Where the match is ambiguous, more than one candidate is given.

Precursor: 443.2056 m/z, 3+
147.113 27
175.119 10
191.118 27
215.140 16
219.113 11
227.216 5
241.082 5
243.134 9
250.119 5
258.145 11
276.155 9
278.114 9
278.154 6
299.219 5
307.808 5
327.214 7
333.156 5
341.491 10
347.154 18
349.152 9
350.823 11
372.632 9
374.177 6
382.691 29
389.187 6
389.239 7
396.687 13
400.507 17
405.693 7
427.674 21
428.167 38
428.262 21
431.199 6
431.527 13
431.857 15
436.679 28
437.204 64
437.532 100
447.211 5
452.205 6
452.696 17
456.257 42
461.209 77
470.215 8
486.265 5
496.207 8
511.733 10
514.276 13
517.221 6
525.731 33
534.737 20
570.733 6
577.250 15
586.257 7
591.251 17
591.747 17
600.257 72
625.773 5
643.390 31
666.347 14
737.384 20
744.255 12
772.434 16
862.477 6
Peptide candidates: not identified

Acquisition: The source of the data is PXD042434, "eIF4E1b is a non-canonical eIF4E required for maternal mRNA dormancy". Sampled organism(s): Danio rerio. Proteolysis: trypsin. Fragmentation method: HCD.